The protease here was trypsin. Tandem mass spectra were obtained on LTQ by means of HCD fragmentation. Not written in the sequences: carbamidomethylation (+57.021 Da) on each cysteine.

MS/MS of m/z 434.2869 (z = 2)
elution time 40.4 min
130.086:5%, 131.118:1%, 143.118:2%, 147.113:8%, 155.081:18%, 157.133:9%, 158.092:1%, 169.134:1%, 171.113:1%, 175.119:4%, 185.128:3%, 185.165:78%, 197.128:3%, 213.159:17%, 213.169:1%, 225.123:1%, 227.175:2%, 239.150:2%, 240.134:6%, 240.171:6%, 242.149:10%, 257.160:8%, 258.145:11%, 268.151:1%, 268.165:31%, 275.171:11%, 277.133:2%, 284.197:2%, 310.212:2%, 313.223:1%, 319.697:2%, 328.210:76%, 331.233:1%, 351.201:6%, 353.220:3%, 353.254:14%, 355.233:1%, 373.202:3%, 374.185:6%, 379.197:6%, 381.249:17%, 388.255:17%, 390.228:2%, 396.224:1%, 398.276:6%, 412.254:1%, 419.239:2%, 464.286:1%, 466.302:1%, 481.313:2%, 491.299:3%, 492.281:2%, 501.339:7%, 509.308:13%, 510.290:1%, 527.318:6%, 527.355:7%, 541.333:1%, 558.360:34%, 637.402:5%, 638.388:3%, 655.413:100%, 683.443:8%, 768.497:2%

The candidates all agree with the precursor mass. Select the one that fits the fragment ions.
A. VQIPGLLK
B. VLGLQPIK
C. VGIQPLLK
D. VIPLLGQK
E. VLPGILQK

E fits best. For the b and y ions, the match counts are 3 for A, 5 for B, 2 for C, 8 for D and 10 for E.

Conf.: high, 99%
Peak annotations: 130.086 is y1-NH3; 143.118 is int(GI-CO); 147.113 is y1; 155.081 is int(PG); 171.113 is int(GI); 185.165 is a2; 213.159 is b2; 227.175 is int(IL); 242.149 is int(LQ); 257.160 is y2-H2O; 258.145 is y2-NH3; 268.165 is int(LPG); 275.171 is y2; 284.197 is int(GIL); 310.212 is b3; 319.697 is y6-NH3(2+); 328.210 is y6(2+); 355.233 is int(ILQ); 381.249 is int(LPGI); 388.255 is y3; 412.254 is int(GILQ); 501.339 is y4; 509.308 is int(PGILQ); 541.333 is y5-NH3; 558.360 is y5; 638.388 is y6-NH3; 655.413 is y6; 768.497 is y7